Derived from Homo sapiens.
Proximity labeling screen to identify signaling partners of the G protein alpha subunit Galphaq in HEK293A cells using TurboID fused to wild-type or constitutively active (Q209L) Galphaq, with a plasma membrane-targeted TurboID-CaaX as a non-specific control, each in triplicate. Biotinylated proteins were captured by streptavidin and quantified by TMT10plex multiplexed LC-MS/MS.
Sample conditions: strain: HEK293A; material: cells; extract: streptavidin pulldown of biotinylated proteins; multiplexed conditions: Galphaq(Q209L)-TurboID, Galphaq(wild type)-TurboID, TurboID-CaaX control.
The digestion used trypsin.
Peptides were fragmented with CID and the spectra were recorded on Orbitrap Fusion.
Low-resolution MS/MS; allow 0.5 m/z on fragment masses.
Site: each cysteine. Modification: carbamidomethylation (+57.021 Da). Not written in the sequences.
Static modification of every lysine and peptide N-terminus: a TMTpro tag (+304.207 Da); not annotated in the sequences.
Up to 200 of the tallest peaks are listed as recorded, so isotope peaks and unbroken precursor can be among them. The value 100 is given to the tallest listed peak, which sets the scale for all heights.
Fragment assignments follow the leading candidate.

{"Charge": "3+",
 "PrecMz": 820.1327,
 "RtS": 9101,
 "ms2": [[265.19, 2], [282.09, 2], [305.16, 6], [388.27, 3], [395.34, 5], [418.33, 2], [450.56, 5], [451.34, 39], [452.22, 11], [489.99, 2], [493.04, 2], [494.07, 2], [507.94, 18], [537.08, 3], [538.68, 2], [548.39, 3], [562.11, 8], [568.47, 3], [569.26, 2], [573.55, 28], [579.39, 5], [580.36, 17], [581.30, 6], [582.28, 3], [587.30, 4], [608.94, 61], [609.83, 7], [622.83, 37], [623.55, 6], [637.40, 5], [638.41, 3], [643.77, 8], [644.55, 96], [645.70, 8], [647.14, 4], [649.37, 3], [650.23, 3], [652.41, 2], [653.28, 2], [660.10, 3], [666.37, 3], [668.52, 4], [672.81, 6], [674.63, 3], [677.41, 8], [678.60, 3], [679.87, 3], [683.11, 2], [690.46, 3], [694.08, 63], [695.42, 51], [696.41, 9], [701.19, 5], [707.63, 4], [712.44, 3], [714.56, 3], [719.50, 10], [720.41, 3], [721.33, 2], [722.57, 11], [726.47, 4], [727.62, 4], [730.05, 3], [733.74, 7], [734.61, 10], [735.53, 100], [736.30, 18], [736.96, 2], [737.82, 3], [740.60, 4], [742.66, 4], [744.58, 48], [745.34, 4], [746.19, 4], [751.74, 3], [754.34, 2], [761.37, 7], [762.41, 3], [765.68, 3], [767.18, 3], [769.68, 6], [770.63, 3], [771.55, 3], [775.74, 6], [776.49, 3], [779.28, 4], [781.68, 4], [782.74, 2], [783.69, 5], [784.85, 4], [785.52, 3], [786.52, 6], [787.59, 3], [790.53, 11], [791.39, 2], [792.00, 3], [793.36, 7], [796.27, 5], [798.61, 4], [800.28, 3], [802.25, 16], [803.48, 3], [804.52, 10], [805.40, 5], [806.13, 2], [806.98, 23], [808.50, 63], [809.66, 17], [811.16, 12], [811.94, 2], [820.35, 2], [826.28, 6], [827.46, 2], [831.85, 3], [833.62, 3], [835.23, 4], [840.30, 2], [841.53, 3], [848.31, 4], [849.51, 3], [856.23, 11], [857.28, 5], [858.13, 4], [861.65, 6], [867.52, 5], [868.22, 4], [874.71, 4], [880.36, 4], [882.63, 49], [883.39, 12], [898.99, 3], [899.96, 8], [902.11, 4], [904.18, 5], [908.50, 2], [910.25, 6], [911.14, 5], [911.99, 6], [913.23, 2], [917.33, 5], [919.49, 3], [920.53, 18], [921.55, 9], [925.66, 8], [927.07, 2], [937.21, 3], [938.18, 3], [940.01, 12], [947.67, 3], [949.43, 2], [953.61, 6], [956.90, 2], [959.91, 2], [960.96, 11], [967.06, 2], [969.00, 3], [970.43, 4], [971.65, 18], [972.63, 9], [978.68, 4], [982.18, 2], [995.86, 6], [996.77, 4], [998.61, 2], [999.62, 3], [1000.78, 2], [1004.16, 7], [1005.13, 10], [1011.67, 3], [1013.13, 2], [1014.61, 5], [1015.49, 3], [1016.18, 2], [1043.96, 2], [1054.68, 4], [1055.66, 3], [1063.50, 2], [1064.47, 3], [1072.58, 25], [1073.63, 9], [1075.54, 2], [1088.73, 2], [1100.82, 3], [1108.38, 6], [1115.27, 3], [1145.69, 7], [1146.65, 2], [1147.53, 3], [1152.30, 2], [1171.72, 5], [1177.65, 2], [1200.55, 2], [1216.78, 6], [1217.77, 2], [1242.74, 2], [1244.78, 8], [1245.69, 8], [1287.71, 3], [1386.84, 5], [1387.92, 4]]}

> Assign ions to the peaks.
m/z 451.34: y1 +K
m/z 580.36: y2 +E
m/z 695.42: y3 +D
m/z 808.50: y4 +I
m/z 971.65: y5 +Y
m/z 1072.58: y6 +T
m/z 1171.72: y7 +V
m/z 1242.74: y8 +A
m/z 418.33: b1 +L
m/z 804.52: b4 +ILC
m/z 1014.61: b6 +PL
m/z 507.94: b6(2+)
m/z 1145.69: b7 +M
m/z 573.55: b7(2+)
m/z 1216.78: b8 +A
m/z 608.94: b8(2+)
m/z 1386.84: b10 +AV
m/z 694.08: b10(2+)
m/z 744.58: b11(2+) +T
m/z 882.63: b13(2+) +YI
m/z 940.01: b14(2+) +D
m/z 790.53: y4-H2O
m/z 735.53: b11-H2O(2+)
m/z 644.55: b9(2+) or b3
m/z 452.22: y1 isotope
m/z 581.30: y2 isotope
m/z 696.41: y3 isotope
m/z 791.39: y4-H2O isotope
m/z 805.40: b4 isotope
m/z 809.66: y4 isotope
m/z 972.63: y5 isotope
m/z 1015.49: b6 isotope
m/z 1073.63: y6 isotope
m/z 1146.65: b7 isotope
m/z 1217.77: b8 isotope
m/z 1387.92: b10 isotope

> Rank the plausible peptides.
{"LILCPLMAAVTYIDEK": "confident"}

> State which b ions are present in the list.
b1, b4, b6, b7, b8, b10, b11, b13 and b14.

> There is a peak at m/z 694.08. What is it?
Ion b10(2+) is the peak at m/z 694.08: the first 10 residues (LILCPLMAAV), charge 2+.

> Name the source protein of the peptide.
Serine/threonine-protein kinase PLK1 (PLK1, P53350), residues 541 to 556.